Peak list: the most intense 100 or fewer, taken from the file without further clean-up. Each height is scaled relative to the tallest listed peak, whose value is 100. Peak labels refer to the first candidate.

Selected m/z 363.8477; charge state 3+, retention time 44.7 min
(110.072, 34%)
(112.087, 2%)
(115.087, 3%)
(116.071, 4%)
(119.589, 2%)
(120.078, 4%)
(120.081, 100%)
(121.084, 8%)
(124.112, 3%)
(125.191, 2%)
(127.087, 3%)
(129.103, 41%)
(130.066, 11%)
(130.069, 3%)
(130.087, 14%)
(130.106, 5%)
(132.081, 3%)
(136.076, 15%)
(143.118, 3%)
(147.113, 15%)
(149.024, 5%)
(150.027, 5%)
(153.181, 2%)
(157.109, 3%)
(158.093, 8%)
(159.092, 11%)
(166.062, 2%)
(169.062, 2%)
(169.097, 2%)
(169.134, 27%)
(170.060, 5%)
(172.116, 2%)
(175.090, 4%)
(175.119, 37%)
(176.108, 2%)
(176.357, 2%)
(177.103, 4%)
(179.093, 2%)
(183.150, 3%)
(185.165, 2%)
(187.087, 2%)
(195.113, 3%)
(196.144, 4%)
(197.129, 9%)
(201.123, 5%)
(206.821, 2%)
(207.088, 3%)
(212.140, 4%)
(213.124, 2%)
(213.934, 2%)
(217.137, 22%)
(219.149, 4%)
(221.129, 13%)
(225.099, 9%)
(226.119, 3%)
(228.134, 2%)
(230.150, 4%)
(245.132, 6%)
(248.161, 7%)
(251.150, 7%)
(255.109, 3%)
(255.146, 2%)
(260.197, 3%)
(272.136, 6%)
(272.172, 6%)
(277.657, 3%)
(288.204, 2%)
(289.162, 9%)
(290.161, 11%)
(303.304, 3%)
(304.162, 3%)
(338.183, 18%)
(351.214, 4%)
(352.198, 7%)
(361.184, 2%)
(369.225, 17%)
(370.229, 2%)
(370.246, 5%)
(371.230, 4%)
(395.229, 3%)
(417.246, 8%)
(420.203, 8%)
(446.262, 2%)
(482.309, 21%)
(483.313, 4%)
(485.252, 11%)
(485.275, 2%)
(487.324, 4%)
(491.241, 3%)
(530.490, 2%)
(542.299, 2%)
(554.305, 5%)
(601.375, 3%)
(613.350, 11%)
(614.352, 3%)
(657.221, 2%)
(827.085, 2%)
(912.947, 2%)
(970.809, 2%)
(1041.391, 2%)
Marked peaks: 175.12 y1 +R; 289.16 y2 +N; 420.20 y3 +M; 491.24 y4 +A; 225.10 b2 +HS; 338.18 b3 +L; 485.25 b4 +F; 157.11 y1-H2O; 158.09 y1-NH3; 272.14 y2-NH3; 207.09 b2-H2O; 110.07 Imm-H; 112.09 Imm-R-NH3; 120.08 Imm-F; 121.08 Imm-F iso1
Ranked matches:
  HSLFNAMNR (almost certain)
PTMs: none; Formula: C46H72N16O13S; Precursor error: +2.5 ppm; Share of listed intensity explained: 35%; Backbone bonds with an ion: 7 of 8; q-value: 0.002; Source protein: Mid1-interacting protein 1 (Mid1ip1, Q9CQ20); Position in protein: 12-20; Taxon: Mus musculus; Measured neutral mass: 1088.521 Da; Order not shown by the fragments: H1-S2

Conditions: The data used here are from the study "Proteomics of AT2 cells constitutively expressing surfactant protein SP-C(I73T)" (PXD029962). Sample origin: Mus musculus. Proteomic comparison of isolated lung alveolar type 2 cells from postnatal day 21 mice. Mice carry the surfactant protein C I73T knock-in mutation, with or without AT2-specific Emc3 deletion, and are compared with controls. The aim is to see how Emc3 loss changes the proteome altered by the mutation. Recorded for this sample: strain: C57BL/6J; material: isolated lung alveolar type 2 cells; genotype: Sftpc I73T knock-in with Emc3 deletion in AT2 cells (I73T/CreERT;Emc3 flox/flox). The digestion used trypsin. Recorded with HCD fragmentation (instrument: Q Exactive HF).